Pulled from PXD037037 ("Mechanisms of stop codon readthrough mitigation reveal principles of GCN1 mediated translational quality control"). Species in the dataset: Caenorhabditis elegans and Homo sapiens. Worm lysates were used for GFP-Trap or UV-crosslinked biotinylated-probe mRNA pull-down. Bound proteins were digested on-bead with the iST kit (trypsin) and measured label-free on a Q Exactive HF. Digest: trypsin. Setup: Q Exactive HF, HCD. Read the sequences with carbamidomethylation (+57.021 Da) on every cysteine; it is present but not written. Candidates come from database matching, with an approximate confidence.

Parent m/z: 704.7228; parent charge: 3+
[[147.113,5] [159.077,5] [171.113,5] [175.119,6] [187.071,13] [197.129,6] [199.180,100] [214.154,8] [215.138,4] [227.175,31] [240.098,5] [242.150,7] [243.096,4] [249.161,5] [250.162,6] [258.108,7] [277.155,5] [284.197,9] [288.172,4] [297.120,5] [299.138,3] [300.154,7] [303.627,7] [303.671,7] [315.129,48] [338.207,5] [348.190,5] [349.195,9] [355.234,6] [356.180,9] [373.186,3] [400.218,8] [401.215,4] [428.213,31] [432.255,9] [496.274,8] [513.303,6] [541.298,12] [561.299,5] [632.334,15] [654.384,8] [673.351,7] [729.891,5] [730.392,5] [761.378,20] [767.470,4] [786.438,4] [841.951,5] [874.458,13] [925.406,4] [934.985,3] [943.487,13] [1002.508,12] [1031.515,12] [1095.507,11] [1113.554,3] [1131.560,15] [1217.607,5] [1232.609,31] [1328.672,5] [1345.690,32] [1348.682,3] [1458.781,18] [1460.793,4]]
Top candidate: LLGEQIILTEQLEAEREK - very strong, 99%
Mass error: -0.4 ppm
Explained intensity: 80%
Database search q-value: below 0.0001
Protein match: Protein PET117 homolog, mitochondrial (PET117, Q6UWS5)
Observed mass: 2111.147 Da
Peak identities:
[[147.113,5] [y1] [159.077,5] [internal GE-28] [171.113,5] [internal LG] [175.119,6] [unassigned] [187.071,13] [internal GE] [197.129,6] [internal LT-18] [199.180,100] [a2] [214.154,8] [internal QI-28] [215.138,4] [internal LT] [227.175,31] [b2] [240.098,5] [internal EQ-18] [242.150,7] [internal QI] [243.096,4] [unassigned] [249.161,5] [unassigned] [250.162,6] [unassigned] [258.108,7] [internal EQ] [277.155,5] [unassigned] [284.197,9] [b3] [288.172,4] [unassigned] [297.120,5] [internal GEQ-18] [299.138,3] [unassigned] [300.154,7] [internal LGE] [303.627,7] [unassigned] [303.671,7] [unassigned] [315.129,48] [internal GEQ] [338.207,5] [unassigned] [348.190,5] [unassigned] [349.195,9] [unassigned] [355.234,6] [internal QII] [356.180,9] [unassigned] [373.186,3] [unassigned] [400.218,8] [unassigned] [401.215,4] [unassigned] [428.213,31] [internal LGEQ] [432.255,9] [y3] [496.274,8] [unassigned] [513.303,6] [a5] [541.298,12] [b5] [561.299,5] [y4] [632.334,15] [y5] [654.384,8] [b6] [673.351,7] [y11^2] [729.891,5] [y12^2] [730.392,5] [y12^2 isotope] [761.378,20] [y6] [767.470,4] [b7] [786.438,4] [y13^2] [841.951,5] [y14-17^2] [874.458,13] [y7] [925.406,4] [unassigned] [934.985,3] [y16-17^2] [943.487,13] [y16^2] [1002.508,12] [y8] [1031.515,12] [unassigned] [1095.507,11] [unassigned] [1113.554,3] [y9-18] [1131.560,15] [y9] [1217.607,5] [unassigned] [1232.609,31] [y10] [1328.672,5] [y11-17] [1345.690,32] [y11] [1348.682,3] [unassigned] [1458.781,18] [y12] [1460.793,4] [unassigned]]